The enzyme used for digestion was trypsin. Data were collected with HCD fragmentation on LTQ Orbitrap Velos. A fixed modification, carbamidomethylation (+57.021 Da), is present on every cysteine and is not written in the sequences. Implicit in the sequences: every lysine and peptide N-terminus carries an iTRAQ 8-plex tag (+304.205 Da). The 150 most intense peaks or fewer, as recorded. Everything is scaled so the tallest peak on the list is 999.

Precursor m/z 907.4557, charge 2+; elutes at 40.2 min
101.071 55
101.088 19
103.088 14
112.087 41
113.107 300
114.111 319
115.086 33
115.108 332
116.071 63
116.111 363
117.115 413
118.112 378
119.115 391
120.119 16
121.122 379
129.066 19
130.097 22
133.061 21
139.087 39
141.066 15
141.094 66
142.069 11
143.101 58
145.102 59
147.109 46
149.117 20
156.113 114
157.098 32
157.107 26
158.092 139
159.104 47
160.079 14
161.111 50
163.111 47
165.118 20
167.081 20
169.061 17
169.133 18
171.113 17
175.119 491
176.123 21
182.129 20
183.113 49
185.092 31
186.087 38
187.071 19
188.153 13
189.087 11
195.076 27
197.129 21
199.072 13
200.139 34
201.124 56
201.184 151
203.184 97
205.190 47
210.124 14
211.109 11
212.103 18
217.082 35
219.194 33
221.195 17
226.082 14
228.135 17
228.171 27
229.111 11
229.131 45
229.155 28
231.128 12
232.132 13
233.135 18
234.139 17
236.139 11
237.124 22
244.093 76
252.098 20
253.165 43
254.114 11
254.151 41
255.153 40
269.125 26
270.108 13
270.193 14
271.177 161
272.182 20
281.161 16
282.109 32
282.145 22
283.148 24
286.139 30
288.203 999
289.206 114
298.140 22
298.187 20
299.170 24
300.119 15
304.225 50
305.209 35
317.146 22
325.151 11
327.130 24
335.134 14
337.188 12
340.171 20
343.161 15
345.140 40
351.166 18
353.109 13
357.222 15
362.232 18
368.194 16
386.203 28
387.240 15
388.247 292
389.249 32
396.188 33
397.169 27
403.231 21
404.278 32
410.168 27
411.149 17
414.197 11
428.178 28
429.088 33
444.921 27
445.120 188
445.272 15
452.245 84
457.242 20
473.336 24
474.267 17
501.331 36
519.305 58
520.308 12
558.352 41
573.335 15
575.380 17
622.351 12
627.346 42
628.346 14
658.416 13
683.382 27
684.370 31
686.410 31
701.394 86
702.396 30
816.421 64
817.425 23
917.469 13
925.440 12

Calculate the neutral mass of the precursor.
1812.897 Da, i.e. (m/z − 1.00728) × 2.

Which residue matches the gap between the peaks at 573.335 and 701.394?
For a gap of 128.059, the match is glutamine (Q), with residue mass 128.059.

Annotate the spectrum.
101.071: immonium Q | 112.087: immonium R-NH3 | 113.107: tag reporter | 114.111: tag reporter | 115.108: tag reporter | 116.111: tag reporter | 117.115: tag reporter | 118.112: tag reporter | 119.115: tag reporter | 120.119: tag reporter | 121.122: tag reporter | 157.107: y1-H2O+ | 158.092: y1-NH3+ | 175.119: y1+ | 176.123: y1+ isotope | 270.193: y2-H2O+ | 271.177: y2-NH3+ | 272.182: y2-NH3+ isotope | 286.139: internal VAD | 288.203: y2+ | 289.206: y2+ isotope | 299.170: internal LGQ | 305.209: cleaved tag | 327.130: internal TDQ-H2O | 343.161: internal DQV | 345.140: internal TDQ | 386.203: y3-NH3+ | 403.231: y3+ | 414.197: internal DQVA | 452.245: b1+ | 457.242: y4-NH3+ | 474.267: y4+ | 501.331: b2-CH4SO+ | 558.352: b3-CH4SO+ | 573.335: y5+ | 622.351: b3+ | 683.382: y6-H2O+ | 684.370: y6-NH3+ | 686.410: b4-CH4SO+ | 701.394: y6+ | 702.396: y6+ isotope | 816.421: y7+ | 817.425: y7+ isotope | 917.469: y8+

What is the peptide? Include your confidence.
1. M(+15.99)LGQM(+15.99)TDQVADLR (confident, 99%)

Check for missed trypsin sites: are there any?
None.

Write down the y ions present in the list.
y1, y2, y3, y4, y5, y6, y7 and y8.